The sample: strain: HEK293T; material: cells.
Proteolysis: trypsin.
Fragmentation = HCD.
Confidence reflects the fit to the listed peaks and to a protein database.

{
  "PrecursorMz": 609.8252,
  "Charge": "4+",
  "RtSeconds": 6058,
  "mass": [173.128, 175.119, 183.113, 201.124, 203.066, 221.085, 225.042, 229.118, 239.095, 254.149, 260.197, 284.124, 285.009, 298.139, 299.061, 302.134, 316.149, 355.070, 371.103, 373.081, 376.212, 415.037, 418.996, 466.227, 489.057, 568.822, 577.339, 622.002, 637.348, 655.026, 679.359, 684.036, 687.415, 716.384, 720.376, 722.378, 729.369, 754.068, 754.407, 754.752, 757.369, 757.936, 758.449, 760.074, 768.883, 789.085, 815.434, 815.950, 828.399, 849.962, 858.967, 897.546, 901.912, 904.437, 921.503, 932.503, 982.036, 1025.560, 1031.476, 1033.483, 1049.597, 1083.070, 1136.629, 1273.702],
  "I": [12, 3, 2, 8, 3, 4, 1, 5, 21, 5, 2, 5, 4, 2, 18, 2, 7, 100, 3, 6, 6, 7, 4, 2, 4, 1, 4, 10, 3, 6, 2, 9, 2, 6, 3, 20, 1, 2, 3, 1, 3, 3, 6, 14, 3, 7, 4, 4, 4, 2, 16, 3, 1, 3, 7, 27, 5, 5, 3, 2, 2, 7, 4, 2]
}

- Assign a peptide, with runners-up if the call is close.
  ASLDSVFSDKLHSKYELQQIK [0.99]

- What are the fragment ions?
  254.149 = b_3-H2O, 260.197 = y_2, 284.124 = internal DSV-H2O, 298.139 = internal SLD-H2O, 302.134 = internal DSV, 316.149 = internal SLD, 568.822 = y_9 2+, 622.002 = y_15 3+, 637.348 = y_10 2+, 655.026 = y_16 3+, 684.036 = y_17 3+, 722.378 = y_18 3+, 757.936 = y_12 2+, 758.449 = y_6, 760.074 = y_19 3+, 789.085 = y_20 3+, 849.962 = y_14-H2O 2+, 858.967 = y_14 2+, 904.437 = b_16 2+, 921.503 = y_7, 932.503 = y_15 2+, 982.036 = y_16 2+, 1025.560 = y_17 2+, 1033.483 = b_10-NH3, 1049.597 = y_8, 1083.070 = y_18 2+, 1136.629 = y_9, 1273.702 = y_10